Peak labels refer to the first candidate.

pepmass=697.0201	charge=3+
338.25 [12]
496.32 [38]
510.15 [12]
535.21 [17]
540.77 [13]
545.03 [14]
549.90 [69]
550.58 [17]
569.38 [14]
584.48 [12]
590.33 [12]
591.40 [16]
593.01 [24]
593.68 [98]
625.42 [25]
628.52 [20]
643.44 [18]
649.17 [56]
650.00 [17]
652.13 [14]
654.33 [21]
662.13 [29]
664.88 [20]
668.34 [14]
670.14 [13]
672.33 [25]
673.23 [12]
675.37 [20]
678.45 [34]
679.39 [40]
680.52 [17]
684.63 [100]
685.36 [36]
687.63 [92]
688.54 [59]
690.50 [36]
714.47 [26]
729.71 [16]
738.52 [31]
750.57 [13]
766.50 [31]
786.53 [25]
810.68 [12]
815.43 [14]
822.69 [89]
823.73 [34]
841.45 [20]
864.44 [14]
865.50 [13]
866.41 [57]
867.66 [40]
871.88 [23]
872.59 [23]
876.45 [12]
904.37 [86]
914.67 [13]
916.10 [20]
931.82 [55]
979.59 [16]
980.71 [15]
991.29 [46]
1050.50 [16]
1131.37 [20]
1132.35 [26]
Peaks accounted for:
* 545.03 = b10 2+
* 549.90 = y11 2+
* 593.68 = y12 2+
* 643.44 = b12-H2O 2+
* 652.13 = b12 2+
* 654.33 = y6-H2O
* 662.13 = b6
* 672.33 = y6
* 673.23 = y6 isotope
* 714.47 = y14 2+
* 786.53 = y8
* 815.43 = b16 2+
* 871.88 = b17 2+
* 904.37 = b8
* 991.29 = b9
Candidate: SGEQLM[Oxidation]EISPSQGGVILEAK
How sure: good
Chemical formula: C88H149N23O33S
Calculated monoisotopic mass: 2088.0409 Da
Precursor error: -1.2 ppm
Matched intensity: 27%
Backbone bonds with an ion: 8 of 19
Observed mass: 2088.038 Da
Order not fixed by the main ion series: S1-M6, E7-I8, S11-Q12, V15-I16, E18-K20

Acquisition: Organisms in this study: Bathymodiolus thermophilus and Bathymodiolus azoricus. Sample details: material: gill tissue. The enzyme used for digestion was trypsin. Low-resolution MS/MS; allow 0.5 m/z on fragment masses.